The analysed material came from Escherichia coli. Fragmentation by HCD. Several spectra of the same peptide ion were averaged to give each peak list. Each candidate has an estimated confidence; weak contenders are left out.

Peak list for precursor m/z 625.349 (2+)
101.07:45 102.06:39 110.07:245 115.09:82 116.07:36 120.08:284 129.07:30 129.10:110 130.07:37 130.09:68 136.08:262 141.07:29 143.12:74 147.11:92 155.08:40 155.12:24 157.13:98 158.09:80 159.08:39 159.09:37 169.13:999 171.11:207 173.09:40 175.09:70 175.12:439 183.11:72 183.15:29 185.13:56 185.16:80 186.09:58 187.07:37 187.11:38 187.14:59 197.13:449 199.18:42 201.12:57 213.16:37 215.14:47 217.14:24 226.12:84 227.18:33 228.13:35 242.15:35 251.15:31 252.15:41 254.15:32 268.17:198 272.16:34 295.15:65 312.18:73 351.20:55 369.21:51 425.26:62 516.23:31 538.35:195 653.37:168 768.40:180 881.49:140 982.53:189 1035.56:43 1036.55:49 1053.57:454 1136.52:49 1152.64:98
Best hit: PVATLDDILHR
Certainty: 99%
PTMs: none
Intensity explained: 69%
Bonds covered: 10 of 10
Source protein: Probable acyltransferase FabY (fabY, P0ADQ2)
Location: 160-170
Stretches of unproven order: none
Identified fragments: 110.07: immonium H, 143.12: int. VA-CO, 155.08: int. AT-H2O, 158.09: y1-NH3, 169.13: a2, 171.11: int. VA, 173.09: int. AT, 175.12: y1, 187.14: int. TL-CO, 197.13: b2, 199.18: int. IL-CO, 215.14: int. TL, 227.18: int. IL, 251.15: int. LH, 254.15: int. VAT-H2O, 268.17: b3, 272.16: int. VAT, 295.15: y2-NH3, 312.18: y2, 351.20: b4-H2O, 369.21: b4, 425.26: y3, 538.35: y4, 653.37: y5, 768.40: y6, 881.49: y7, 982.53: y8, 1035.56: y9-H2O, 1036.55: y9-H2O 13C, 1053.57: y9, 1152.64: y10